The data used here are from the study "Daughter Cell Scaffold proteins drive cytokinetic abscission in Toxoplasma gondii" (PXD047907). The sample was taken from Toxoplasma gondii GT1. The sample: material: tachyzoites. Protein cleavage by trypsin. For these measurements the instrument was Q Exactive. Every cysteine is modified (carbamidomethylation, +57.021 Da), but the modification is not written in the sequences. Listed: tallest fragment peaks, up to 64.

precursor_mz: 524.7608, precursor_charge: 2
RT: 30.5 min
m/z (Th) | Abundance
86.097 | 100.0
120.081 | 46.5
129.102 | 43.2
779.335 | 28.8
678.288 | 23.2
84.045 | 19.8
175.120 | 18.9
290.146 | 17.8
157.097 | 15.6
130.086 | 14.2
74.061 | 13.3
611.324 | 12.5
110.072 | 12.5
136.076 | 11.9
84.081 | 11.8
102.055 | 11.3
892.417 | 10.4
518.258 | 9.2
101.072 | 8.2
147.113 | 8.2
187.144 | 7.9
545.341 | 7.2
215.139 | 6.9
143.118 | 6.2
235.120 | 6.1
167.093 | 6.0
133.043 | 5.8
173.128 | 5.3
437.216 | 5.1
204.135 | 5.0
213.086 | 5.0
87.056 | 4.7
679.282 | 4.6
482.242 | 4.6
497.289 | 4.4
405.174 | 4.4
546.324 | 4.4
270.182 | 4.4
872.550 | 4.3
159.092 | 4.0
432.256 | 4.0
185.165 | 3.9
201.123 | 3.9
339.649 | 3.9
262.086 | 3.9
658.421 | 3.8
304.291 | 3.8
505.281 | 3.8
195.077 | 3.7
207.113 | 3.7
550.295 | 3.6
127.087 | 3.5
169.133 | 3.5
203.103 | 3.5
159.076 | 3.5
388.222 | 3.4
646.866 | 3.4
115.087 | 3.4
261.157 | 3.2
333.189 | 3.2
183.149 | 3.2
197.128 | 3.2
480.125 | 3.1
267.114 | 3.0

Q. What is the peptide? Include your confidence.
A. GVLTCLDDR 99%

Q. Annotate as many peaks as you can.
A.
175.120  y1+
290.146  y2+
405.174  y3+
518.258  y4+
678.288  y5+
339.649  y5++
779.335  y6+
892.417  y7+
157.097  b2+
270.182  b3+
129.102  a2+
187.144  int(LT-CO)
197.128  int(LT-H2O)
215.139  int(LT)
262.086  int(TC)
74.061  immonium T
86.097  immonium L/I
133.043  immonium C(cam)
Probably mixed in: TTCTPHTLLLVASR/3 at m/z 523.95, with b2+ 203.103, y3+ 333.189, y4+ 432.256, y5+ 545.341, y6+ 658.421